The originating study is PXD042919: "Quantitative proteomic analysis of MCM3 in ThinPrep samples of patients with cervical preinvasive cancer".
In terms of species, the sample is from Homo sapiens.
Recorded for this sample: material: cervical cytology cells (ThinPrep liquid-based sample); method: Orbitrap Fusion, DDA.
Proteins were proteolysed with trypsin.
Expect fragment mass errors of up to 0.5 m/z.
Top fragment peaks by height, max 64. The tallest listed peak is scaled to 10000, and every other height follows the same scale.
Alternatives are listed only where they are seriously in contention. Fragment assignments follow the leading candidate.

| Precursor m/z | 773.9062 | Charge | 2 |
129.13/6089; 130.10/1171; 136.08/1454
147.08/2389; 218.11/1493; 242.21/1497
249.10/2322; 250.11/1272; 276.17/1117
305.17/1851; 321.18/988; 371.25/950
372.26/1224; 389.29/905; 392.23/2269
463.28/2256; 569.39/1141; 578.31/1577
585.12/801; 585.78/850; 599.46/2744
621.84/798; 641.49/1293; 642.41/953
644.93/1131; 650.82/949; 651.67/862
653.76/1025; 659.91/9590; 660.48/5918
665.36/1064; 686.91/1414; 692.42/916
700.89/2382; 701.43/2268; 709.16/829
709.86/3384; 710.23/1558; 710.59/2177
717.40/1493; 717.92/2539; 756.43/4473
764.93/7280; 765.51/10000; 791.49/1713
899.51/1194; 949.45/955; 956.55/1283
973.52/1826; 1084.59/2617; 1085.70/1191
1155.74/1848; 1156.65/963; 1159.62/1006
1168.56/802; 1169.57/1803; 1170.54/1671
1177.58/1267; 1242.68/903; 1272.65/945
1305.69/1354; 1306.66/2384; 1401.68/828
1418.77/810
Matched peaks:
659.91,y12++
764.93,precursor-H2O++
129.13,y1-H2O+
756.43,b6+
1084.59,b9+
147.08,y1+
700.89,b13++
392.23,y4+
463.28,y5+
305.17,y3+
1155.74,b10+
791.49,y8+
578.31,b10++
218.11,y2+
717.40,y13++
641.49,b5+
956.55,b8+
372.26,b3+
899.51,b7+
1085.70,b9+ isotope
665.36,b12++
1156.65,b10+ isotope
1242.68,b11+
621.84,b11++
Matches: {"LDE(+14.02)LRDE(+14.02)GKASSAK": 0.80, "LDELR(+14.02)DE(+14.02)GKASSAK": 0.10}
The fragments leave the site open.
Protein match: Albumin (ALB, P02768) | Location: 206-219 | Species: Homo sapiens | Neutral mass: 1545.798 Da